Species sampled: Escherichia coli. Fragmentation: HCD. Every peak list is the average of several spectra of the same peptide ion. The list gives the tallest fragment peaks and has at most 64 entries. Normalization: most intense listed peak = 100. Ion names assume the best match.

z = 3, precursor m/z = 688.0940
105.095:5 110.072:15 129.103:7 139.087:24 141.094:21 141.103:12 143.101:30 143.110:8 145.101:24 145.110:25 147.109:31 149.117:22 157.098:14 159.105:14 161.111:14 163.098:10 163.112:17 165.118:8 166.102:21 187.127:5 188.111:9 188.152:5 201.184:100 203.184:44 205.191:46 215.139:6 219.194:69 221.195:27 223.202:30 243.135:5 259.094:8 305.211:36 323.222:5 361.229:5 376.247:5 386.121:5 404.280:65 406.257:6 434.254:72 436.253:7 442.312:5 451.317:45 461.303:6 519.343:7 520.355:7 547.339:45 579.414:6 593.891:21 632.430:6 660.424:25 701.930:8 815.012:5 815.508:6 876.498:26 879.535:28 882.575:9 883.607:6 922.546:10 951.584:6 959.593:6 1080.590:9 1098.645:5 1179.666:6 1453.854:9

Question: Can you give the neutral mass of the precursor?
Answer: Evaluating 3 × (m/z − 1.00728) gives 2061.260 Da.

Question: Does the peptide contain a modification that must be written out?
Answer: Yes (an iTRAQ 8-plex tag on the N-terminus, an iTRAQ 8-plex tag on K9 and an iTRAQ 8-plex tag on K10).

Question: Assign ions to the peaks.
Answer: 305.211: whole tag, 406.257: a1, 434.254: b1, 442.312: y2²⁺, 451.317: y1, 519.343: a2, 520.355: y4²⁺, 547.339: b2, 593.891: y5²⁺, 632.430: a3, 660.424: b3, 701.930: y7²⁺, 815.012: y9²⁺, 815.508: y9²⁺ 13C, 876.498: b5, 883.607: y2, 1080.590: b7, 1179.666: b8

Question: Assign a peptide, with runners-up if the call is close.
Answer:
- [+304.2054]-ELITDFGVK[+304.2054]K[+304.2054] [almost certain]

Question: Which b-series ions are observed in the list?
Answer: b1, b2, b3, b5, b7 and b8.

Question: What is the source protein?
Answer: Purine nucleoside phosphorylase DeoD-type (deoD, P0ABP8), residues 76 to 85.